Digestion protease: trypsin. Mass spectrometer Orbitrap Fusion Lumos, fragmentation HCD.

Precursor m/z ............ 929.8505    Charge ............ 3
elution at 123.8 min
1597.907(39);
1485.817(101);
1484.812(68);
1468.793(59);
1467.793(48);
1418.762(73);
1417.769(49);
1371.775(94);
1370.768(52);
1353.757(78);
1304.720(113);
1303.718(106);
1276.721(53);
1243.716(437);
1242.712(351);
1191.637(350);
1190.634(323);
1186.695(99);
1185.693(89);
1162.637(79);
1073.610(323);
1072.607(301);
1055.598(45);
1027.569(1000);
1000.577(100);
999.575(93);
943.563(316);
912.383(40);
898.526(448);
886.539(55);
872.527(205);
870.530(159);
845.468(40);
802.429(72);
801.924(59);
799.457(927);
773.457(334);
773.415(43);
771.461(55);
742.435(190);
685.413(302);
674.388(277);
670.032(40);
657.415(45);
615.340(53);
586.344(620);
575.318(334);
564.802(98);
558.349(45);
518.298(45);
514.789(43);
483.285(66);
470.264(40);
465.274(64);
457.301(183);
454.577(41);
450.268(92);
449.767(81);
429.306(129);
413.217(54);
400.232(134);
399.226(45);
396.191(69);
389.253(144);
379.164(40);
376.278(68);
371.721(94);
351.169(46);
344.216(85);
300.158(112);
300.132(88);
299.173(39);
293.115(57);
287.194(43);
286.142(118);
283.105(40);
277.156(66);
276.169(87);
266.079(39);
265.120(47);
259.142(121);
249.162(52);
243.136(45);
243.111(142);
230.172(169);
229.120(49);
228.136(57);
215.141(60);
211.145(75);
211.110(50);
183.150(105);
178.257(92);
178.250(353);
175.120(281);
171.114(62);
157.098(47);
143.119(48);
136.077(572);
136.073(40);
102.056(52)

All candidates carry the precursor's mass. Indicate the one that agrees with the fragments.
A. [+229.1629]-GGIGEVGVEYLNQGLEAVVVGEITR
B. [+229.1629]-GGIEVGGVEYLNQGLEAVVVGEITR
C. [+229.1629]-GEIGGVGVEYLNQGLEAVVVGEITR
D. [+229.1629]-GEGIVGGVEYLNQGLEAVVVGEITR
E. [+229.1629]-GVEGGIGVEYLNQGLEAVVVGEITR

B: [+229.1629]-GGIEVGGVEYLNQGLEAVVVGEITR. Ion types: b and y; matched: 25 for A, 27 for B, 24 for C, 25 for D and 23 for E.

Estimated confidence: 99%
Fragment matches: 175.120: y1, 276.169: y2, 389.253: y3, 518.298: y4, 575.318: y5, 674.388: y6, 773.457: y7, 872.527: y8, 943.563: y9, 1072.607: y10, 1185.693: y11, 1242.712: y12, 1370.768: y13, 1484.812: y14, 1597.907: y15, 287.194: b1, 344.216: b2, 457.301: b3, 586.344: b4, 685.413: b5, 742.435: b6, 799.457: b7, 898.526: b8, 1027.569: b9, 1190.634: b10, 1303.718: b11, 1417.769: b12, 259.142: y2-NH3, 1353.757: y13-NH3, 1467.793: y14-NH3, 429.306: a3, 558.349: a4, 657.415: a5, 771.461: a7, 870.530: a8, 999.575: a9, 1162.637: a10, 143.119: internal GI-CO, 157.098: internal VG, 171.114: internal GI, 211.110: internal EV-H2O, 215.141: internal IT, 228.136: internal LN, 229.120: internal EV, 243.111: internal NQ, 243.136: internal IE, 249.162: internal YL-CO, 265.120: internal EY-CO, 277.156: internal YL, 286.142: internal EVG, 293.115: internal EY, 299.173: internal QGL, 300.132: internal NQG, 300.158: internal GIE, 399.226: internal GIEV, 413.217: internal LNQG, 102.056: immonium E, 136.077: immonium Y, 230.172: cleaved tag, 1000.577: a9 M+1, 1073.610: y10 M+1, 1186.695: y11 M+1, 1191.637: b10 M+1, 1243.716: y12 M+1, 1304.720: b11 M+1, 1418.762: b12 M+1, 1468.793: y14-NH3 M+1, 1485.817: y14 M+1